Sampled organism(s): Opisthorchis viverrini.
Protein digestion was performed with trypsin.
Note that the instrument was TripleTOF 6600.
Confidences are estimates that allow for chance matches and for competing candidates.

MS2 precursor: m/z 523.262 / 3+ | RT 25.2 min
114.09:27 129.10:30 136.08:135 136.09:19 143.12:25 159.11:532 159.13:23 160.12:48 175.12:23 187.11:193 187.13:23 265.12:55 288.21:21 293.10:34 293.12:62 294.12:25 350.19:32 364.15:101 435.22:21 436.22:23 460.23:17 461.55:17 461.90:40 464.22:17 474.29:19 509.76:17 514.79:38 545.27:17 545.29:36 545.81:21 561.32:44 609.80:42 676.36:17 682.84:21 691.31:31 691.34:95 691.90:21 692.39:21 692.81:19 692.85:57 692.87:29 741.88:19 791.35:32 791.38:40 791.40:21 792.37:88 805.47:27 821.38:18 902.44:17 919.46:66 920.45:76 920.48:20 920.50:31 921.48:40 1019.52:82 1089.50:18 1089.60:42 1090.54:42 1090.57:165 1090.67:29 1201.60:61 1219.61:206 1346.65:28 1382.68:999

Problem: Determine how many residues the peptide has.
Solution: 13 residues in total.

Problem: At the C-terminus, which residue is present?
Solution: Residue: arginine (R).

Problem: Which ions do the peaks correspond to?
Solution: {"474.29": "y3 +WIR", "561.32": "y4 +S", "791.38": "y6 +DD", "919.46": "y7 +K", "460.23": "y7 2+", "509.76": "y8 2+ +V", "545.29": "y9 2+ +A", "609.80": "y10 2+ +E", "691.34": "y11 2+ +Y", "187.11": "b2 +SV", "136.09": "y2-NH3 2+", "902.44": "y7-NH3", "1201.60": "y10-NH3", "682.84": "y11-NH3 2+", "159.11": "a2", "136.08": "immonium Y"}

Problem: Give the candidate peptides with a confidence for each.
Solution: SVYEAVKDDSWIR
Confidence in the match: very high
Runners-up: none

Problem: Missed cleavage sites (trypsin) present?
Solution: 1 found, after K7.

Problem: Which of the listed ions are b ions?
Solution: b2.

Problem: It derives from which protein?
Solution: Malate dehydrogenase (X801_02438, A0A1S8X4L2), residues 208 to 220 (shared; other genes: 1).

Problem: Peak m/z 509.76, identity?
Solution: That's y8 2+ at m/z 509.76, in other words the last 8 residues (VKDDSWIR), charge 2+.